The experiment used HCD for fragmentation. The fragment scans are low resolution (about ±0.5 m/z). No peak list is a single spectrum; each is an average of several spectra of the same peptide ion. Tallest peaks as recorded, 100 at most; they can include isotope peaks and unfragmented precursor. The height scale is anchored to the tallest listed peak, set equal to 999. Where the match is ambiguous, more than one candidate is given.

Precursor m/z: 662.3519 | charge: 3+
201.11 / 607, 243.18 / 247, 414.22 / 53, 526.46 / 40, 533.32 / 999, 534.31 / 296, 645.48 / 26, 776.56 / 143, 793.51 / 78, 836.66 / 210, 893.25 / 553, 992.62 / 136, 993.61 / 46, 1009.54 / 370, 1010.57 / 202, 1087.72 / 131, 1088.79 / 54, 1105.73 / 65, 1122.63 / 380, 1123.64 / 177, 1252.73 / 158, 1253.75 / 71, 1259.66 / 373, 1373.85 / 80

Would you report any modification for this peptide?
Yes, report carbamidomethylation on C15.

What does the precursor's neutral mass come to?
It is 1984.034 Da, since (m/z − 1.00728) × 3 gives that value.

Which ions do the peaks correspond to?
533.32 [y4] | 793.51 [y6] | 1009.54 [y8] | 1122.63 [y9] | 1259.66 [y10] | 836.66 [y14++] | 893.25 [y15++] | 201.11 [b2] | 1105.73 [b10] | 776.56 [y6-NH3] | 1087.72 [b10-H2O] | 534.31 [y4 M+1] | 1010.57 [y8 M+1] | 1088.79 [b10-H2O M+1] | 1123.64 [y9 M+1]

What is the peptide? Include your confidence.
TVLEAVIHLESIFPC(cam)EK
Match probability: 99%
Runners-up: none found

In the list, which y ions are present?
y4, y6, y8, y9, y10, y14 and y15.

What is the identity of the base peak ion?
The peak at m/z 533.32 is y4: the last 4 residues (PCEK), charge 1+.

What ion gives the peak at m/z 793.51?
The peak at m/z 793.51 belongs to y6, i.e. the last 6 residues (IFPCEK), charge 1+.

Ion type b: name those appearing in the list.
b2 and b10.